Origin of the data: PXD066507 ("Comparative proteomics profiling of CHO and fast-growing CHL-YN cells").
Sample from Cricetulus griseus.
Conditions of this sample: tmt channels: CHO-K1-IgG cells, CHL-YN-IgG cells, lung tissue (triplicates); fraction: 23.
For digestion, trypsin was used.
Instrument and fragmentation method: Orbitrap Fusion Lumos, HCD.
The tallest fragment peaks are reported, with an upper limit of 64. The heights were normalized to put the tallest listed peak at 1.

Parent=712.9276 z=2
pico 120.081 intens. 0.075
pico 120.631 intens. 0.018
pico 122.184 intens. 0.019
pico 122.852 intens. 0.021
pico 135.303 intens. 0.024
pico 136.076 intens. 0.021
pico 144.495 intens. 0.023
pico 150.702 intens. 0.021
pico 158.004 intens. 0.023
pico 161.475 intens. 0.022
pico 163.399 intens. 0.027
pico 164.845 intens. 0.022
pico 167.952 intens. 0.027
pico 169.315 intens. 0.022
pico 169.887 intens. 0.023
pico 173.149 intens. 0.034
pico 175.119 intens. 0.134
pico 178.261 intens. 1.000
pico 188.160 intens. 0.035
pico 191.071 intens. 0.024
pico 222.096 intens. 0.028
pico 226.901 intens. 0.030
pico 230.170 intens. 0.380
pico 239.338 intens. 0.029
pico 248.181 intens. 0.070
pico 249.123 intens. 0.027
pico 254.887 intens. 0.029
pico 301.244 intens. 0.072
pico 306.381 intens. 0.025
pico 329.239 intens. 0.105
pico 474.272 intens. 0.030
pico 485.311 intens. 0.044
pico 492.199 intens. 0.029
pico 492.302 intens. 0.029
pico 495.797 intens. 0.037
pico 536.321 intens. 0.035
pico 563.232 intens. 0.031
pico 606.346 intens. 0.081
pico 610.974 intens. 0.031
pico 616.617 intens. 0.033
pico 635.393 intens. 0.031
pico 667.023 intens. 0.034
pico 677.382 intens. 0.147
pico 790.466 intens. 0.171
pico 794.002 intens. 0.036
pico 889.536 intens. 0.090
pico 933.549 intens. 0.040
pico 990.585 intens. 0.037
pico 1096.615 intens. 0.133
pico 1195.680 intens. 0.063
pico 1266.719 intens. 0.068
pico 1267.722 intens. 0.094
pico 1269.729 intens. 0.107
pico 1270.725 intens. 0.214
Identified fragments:
230.170 → whole tag
790.466 → b5
677.382 → b4
175.119 → y1
1096.615 → y9
329.239 → b1
889.536 → b6
606.346 → b3
120.081 → F immonium
301.244 → a1
933.549 → y8
990.585 → b7
536.321 → y4
635.393 → y5
492.302 → b2
136.076 → Y immonium
Suggested sequence: [+229.1629]-VYNALVTFIR
Assignment confidence: firm, 99%
PTMs: a TMT 6/10/11-plex tag on the N-terminus
Explained intensity: 39%
Bond coverage: 8 of 9
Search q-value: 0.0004
Precursor neutral mass: 1423.841 Da
Stretches of unproven order: F8-I9